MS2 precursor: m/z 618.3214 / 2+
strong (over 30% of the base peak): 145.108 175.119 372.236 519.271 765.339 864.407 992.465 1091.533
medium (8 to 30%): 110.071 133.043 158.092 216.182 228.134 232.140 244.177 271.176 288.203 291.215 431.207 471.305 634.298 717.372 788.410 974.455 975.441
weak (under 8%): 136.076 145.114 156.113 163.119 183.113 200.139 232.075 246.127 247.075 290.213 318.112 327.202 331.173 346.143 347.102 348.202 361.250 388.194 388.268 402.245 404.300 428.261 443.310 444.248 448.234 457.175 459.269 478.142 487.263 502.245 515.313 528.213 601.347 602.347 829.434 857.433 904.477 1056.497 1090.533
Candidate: (itraq4)-VQVMDAC(cam)LR [99%]
Modifications: an iTRAQ 4-plex tag on the N-terminus and carbamidomethylation on C7 | Molecular formula: C48[13C]3H90N15[15N]O15S2 | Precursor mass error: -0.1 ppm | Bonds covered: 8 of 8 | Neutral mass: 1234.628 Da
Interpreted peaks: y1 (175.119); y2 (288.203); y3 (448.234); y4 (519.271); y5 (634.298); y6 (765.339); y7 (864.407); y8 (992.465); b1 (244.177); b2 (372.236); b3 (471.305); b4 (602.347); b5 (717.372); b6 (788.410); y1-NH3 (158.092); y2-NH3 (271.176); y3-NH3 (431.207); y4-NH3 (502.245); y8-H2O (974.455); y8-NH3 (975.441); a1 (216.182); a3 (443.310); internal QV-CO (200.139); internal QV (228.134); internal AC(cam) (232.075); internal MD (247.075); internal MDA (318.112); internal VMD (346.143); internal DAC(cam) (347.102); internal MDAC(cam) (478.142); imm. C(cam) (133.043); intact tag (145.108)

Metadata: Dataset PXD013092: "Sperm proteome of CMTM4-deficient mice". Organism of origin: Mus musculus. Recorded for this sample: material: sperm; itraq mix: Cmtm4 knockout and wild type. Protease: trypsin. Note that the instrument was Q Exactive.